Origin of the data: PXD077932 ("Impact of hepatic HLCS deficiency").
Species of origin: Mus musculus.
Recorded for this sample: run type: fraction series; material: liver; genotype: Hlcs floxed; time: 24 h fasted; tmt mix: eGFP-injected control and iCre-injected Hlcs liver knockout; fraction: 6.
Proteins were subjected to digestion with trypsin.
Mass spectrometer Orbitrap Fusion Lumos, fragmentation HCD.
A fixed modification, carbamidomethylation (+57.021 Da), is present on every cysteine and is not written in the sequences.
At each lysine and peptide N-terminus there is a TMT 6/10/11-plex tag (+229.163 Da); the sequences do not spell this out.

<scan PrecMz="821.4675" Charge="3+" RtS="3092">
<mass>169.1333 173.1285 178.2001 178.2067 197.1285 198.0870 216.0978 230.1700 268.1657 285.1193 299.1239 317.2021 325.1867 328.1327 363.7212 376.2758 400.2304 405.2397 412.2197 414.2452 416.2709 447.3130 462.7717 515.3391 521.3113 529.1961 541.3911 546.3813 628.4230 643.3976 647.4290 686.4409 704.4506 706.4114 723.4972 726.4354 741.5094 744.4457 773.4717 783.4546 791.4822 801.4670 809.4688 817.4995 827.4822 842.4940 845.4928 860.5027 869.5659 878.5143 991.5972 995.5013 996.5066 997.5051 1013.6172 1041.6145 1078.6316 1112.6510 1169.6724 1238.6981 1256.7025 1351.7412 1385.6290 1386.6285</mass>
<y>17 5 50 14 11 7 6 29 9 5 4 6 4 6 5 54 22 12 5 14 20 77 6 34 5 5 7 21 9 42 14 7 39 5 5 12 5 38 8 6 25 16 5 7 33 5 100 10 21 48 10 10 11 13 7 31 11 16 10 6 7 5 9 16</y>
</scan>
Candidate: SVVQTTPVAGSQSLSSGTVAK (high)
Chemical formula: C100[13C]8H186N26[15N]2O36; Share of listed intensity explained: 72%; Cleavages seen: 19 of 20; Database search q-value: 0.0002; Residues whose order the peaks leave open: P7-V8
Ions assigned:
- 169.1333: int(PV-CO)
- 197.1285: int(PV)
- 198.0870: int(SQ-H2O)
- 216.0978: int(SQ)
- 230.1700: intact tag
- 268.1657: int(PVA)
- 317.2021: b1
- 325.1867: int(PVAG)
- 376.2758: y1
- 412.2197: int(PVAGS)
- 416.2709: b2
- 447.3130: y2
- 515.3391: b3
- 546.3813: y3
- 643.3976: b4
- 647.4290: y4
- 686.4409: y5-H2O
- 704.4506: y5
- 726.4354: b5-H2O
- 744.4457: b5
- 773.4717: y6-H2O
- 791.4822: y6
- 817.4995: a6
- 827.4822: b6-H2O
- 845.4928: b6
- 860.5027: y7-H2O
- 878.5143: y7
- 991.5972: y8
- 1013.6172: a8
- 1041.6145: b8
- 1078.6316: y9
- 1112.6510: b9
- 1169.6724: b10
- 1238.6981: b11-H2O
- 1256.7025: b11